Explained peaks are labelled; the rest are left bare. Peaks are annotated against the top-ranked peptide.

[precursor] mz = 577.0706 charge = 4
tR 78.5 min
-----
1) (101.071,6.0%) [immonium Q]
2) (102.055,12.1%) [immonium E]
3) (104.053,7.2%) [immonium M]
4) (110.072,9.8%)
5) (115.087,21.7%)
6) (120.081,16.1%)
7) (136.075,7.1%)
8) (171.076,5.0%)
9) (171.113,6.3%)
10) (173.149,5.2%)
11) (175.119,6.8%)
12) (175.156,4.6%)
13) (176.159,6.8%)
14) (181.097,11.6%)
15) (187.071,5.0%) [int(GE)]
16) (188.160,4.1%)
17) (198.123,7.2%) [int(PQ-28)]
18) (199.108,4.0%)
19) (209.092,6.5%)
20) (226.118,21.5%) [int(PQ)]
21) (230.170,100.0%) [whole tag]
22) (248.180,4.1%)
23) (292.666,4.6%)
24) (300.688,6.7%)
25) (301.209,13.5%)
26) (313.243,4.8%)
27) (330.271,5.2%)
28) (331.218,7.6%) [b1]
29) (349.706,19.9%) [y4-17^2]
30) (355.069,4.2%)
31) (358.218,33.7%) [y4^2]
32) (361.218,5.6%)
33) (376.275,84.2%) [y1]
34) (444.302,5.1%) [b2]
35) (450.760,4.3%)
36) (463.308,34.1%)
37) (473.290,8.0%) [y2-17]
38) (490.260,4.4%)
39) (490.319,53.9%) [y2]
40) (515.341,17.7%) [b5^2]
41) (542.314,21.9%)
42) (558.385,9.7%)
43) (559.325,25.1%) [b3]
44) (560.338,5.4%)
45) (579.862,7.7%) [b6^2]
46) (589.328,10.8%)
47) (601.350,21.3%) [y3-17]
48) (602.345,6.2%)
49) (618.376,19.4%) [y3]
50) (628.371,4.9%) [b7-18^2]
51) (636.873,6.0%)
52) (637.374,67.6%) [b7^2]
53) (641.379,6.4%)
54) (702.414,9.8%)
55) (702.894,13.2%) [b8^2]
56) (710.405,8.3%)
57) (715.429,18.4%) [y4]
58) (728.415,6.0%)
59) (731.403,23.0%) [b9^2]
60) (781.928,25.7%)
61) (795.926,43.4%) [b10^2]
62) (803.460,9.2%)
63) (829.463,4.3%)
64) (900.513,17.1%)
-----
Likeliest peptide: (tmt)-TLDLK(tmt)EDMGEPQNK(tmt) - high, 99%
Modifications: a TMT 6/10/11-plex tag on the N-terminus, a TMT 6/10/11-plex tag on K5 and a TMT 6/10/11-plex tag on K14
Formula: C91[13C]12H172N21[15N]3O32S
Share of listed intensity explained: 64%
Bond coverage: 12 of 13
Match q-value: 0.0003
Species: Canis lupus

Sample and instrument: The sample was taken from Canis lupus familiaris. Sample conditions: material: cerebrospinal fluid. Enzyme used for proteolysis: trypsin. Run on Q Exactive Plus.